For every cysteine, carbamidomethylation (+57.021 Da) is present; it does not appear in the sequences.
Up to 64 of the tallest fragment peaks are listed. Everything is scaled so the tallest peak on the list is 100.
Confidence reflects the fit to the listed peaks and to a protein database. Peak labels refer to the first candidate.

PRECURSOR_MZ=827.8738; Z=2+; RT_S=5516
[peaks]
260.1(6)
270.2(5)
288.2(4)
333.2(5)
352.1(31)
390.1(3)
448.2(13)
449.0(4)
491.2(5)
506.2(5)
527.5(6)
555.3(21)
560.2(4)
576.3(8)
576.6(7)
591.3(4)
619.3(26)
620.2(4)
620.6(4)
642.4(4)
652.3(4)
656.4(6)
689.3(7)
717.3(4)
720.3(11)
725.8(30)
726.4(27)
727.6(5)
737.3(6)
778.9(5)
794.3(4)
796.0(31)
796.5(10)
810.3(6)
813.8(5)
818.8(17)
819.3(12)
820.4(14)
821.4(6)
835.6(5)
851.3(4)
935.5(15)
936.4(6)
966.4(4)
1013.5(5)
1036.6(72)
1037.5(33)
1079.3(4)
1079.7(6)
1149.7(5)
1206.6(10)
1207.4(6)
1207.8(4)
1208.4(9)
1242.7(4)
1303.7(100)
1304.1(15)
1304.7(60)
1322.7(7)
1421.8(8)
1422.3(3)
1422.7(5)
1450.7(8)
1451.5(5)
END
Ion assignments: 333.2 y3, 352.1 b3, 448.2 y4, 506.2 b5, 576.3 y5, 591.3 a6, 619.3 b6, 620.2 b6 M+1, 652.3 y12++, 689.3 y6, 720.3 b7, 725.8 y13++, 818.8 prec-H2O++, 820.4 y7, 821.4 y7 M+1, 935.5 y8, 936.4 y8 M+1, 966.4 b9, 1036.6 y9, 1037.5 y9 M+1, 1079.3 b10, 1149.7 y10, 1206.6 y11, 1303.7 y12, 1322.7 b12, 1421.8 b13, 1450.7 y13
Leading candidate: GM(+15.99)M(+15.99)PGITDMLQDVSK - near certain
Modifications: oxidation on M2 and oxidation on M3; Chemical formula: C67H115N17O25S3; Theoretical neutral mass: 1653.7412 Da; Cleavages seen: 12 of 14; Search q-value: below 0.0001; Measured neutral mass: 1653.733 Da; Stretches of unproven order: G1-M2, S14-K15

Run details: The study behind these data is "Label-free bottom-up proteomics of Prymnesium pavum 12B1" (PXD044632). In terms of species, the sample is from Prymnesium parvum. Proteolysis was carried out with trypsin. Setup: Orbitrap Fusion, CID. MS2 resolution: low (0.5 m/z tolerance).